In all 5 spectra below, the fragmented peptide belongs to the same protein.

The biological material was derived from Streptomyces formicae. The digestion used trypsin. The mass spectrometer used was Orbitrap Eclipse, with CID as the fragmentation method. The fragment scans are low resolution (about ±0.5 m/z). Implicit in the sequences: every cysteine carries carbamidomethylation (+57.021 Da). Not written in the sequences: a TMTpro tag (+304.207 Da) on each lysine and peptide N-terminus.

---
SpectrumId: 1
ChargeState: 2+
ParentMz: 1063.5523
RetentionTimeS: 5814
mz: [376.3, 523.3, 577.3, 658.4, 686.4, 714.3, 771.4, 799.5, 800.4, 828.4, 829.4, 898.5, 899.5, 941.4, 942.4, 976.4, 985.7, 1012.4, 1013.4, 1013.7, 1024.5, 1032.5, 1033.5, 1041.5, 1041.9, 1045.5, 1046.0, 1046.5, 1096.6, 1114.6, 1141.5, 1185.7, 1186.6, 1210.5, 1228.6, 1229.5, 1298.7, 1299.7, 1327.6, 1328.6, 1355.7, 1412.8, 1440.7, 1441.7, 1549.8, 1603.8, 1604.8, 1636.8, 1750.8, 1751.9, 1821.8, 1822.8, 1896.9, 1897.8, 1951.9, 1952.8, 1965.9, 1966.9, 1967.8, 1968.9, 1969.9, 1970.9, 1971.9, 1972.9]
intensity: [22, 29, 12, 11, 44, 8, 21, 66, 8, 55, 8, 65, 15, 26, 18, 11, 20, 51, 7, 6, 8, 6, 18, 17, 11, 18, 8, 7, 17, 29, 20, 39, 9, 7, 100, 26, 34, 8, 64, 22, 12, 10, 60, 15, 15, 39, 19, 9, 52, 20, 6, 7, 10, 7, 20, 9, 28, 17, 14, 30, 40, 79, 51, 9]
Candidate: AFYLVSEALGGHSWER [confident]
What each peak is: 577.3 (y4), 714.3 (y5), 771.4 (y6), 828.4 (y7), 941.4 (y8), 1012.4 (y9), 1141.5 (y10), 1228.6 (y11), 1327.6 (y12), 1440.7 (y13), 1603.8 (y14), 1750.8 (y15), 376.3 (b1), 523.3 (b2), 686.4 (b3), 799.5 (b4), 898.5 (b5), 985.7 (b6), 1114.6 (b7), 1185.7 (b8), 1298.7 (b9), 1355.7 (b10), 1412.8 (b11), 1549.8 (b12), 1636.8 (b13), 1951.9 (b15), 1210.5 (y11-H2O), 1096.6 (b7-H2O), 658.4 (a3), 800.4 (b4 isotope), 829.4 (y7 isotope), 899.5 (b5 isotope), 942.4 (y8 isotope), 1013.4 (y9 isotope), 1186.6 (b8 isotope), 1229.5 (y11 isotope), 1299.7 (b9 isotope), 1328.6 (y12 isotope), 1441.7 (y13 isotope), 1604.8 (y14 isotope), 1751.9 (y15 isotope), 1952.8 (b15 isotope)

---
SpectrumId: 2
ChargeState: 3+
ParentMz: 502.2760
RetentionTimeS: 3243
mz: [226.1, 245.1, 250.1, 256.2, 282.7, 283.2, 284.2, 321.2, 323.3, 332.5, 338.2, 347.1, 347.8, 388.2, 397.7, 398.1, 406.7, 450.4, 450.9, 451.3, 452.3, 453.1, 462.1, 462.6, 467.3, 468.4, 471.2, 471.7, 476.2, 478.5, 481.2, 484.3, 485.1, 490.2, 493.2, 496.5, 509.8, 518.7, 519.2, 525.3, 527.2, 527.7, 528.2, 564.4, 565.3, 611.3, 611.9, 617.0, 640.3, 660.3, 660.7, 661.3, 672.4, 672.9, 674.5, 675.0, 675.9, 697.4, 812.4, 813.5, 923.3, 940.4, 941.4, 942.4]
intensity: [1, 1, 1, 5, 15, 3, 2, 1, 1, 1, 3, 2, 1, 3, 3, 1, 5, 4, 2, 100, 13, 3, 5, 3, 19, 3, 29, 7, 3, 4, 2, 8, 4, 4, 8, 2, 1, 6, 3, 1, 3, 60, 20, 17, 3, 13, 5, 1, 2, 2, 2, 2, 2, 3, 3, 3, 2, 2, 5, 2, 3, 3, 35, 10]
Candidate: YGDGDELK [confident]
What each peak is: 451.3 (y1), 564.4 (y2), 282.7 (y2++), 697.4 (b4), 812.4 (b5), 406.7 (b5++), 941.4 (b6), 471.2 (b6++), 527.7 (b7++), 452.3 (y1 isotope), 565.3 (y2 isotope), 813.5 (b5 isotope), 942.4 (b6 isotope)

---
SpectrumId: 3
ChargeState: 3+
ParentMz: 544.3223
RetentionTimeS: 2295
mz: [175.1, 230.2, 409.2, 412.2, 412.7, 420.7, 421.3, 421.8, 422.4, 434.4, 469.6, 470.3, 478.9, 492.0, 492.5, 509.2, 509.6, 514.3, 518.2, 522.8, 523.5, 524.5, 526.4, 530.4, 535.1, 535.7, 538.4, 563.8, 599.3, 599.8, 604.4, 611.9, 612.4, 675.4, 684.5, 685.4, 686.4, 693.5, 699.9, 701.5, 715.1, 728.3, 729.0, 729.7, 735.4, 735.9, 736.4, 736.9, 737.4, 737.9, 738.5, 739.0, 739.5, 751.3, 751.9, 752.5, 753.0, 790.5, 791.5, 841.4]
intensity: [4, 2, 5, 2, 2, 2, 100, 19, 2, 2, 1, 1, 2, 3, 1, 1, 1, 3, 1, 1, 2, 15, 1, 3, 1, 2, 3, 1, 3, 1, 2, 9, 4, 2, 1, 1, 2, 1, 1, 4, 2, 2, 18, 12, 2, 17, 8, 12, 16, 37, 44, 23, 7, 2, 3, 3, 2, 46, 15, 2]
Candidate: EAVADKPHR [confident]
What each peak is: 175.1 (y1), 409.2 (y3), 421.3 (y4++), 514.3 (y6++), 599.3 (y8++), 434.4 (b1), 790.5 (b5), 611.9 (b6++), 729.0 (b8++), 538.4 (prec-H2O+++), 791.5 (b5 isotope)

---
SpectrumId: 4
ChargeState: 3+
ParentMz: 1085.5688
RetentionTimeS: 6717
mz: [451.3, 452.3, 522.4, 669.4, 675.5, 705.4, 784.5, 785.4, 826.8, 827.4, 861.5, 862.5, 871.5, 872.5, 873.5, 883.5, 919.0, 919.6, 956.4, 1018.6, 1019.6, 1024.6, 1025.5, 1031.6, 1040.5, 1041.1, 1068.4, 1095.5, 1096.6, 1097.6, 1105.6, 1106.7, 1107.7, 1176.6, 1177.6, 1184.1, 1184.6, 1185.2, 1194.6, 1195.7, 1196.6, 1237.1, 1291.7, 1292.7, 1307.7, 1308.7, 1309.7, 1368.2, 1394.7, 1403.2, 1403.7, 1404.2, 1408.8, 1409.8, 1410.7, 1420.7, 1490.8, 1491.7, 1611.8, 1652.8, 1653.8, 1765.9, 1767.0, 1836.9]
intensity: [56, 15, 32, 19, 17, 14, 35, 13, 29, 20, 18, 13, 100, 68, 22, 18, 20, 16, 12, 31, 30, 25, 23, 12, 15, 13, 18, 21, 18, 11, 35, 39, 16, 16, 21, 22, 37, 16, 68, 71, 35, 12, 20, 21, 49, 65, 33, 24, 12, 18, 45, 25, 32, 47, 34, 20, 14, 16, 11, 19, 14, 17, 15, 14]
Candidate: AGEIWYAVLTGGELAQDASFSDFAK [confident]
What each peak is: 451.3 (y1), 522.4 (y2), 669.4 (y3), 784.5 (y4), 871.5 (y5), 1018.6 (y6), 1105.6 (y7), 1176.6 (y8), 1291.7 (y9), 1490.8 (y11), 675.5 (b4), 861.5 (b5), 1024.6 (b6), 1095.5 (b7), 1194.6 (b8), 1307.7 (b9), 1408.8 (b10), 826.8 (b13++), 1040.5 (b17++), 452.3 (y1 isotope), 785.4 (y4 isotope), 862.5 (b5 isotope), 872.5 (y5 isotope), 1096.6 (b7 isotope)

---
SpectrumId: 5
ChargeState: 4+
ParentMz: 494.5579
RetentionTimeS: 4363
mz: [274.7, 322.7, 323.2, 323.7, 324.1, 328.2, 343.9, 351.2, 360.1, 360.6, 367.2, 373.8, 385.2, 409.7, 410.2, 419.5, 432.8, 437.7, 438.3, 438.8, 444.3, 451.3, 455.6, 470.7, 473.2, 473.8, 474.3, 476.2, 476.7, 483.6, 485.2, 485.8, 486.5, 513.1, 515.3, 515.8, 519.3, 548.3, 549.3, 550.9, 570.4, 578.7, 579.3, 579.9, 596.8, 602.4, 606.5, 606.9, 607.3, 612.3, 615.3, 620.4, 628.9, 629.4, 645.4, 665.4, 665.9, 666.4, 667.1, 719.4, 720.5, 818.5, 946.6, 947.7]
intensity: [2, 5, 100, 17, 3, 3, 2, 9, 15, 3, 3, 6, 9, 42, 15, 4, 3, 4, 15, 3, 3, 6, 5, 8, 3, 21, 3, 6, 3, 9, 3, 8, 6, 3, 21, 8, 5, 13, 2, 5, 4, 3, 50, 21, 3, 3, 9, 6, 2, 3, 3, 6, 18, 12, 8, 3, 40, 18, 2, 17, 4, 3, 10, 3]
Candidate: LTTVVGAPSVTPPK [confident]
What each peak is: 451.3 (y1), 548.3 (y2), 645.4 (y3), 323.2 (y3++), 515.3 (y7++), 550.9 (y8++), 579.3 (y9++), 628.9 (y10++), 519.3 (b2), 620.4 (b3), 719.4 (b4), 818.5 (b5), 409.7 (b5++), 946.6 (b7), 473.8 (b7++), 665.9 (b11++), 602.4 (b3-H2O), 606.5 (b10-H2O++), 549.3 (y2 isotope), 720.5 (b4 isotope), 947.7 (b7 isotope)

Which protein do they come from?
Neutral metalloproteinase (KY5_2644, A0A291Q7R8).

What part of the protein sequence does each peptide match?
LTTVVGAPSVTPPK (60-73), EAVADKPHR (74-82), AFYLVSEALGGHSWER (294-309), AGEIWYAVLTGGELAQDASFSDFAK (310-334), YGDGDELK (344-351).

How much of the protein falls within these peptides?
Sequence coverage: 72/366 residues, 20%.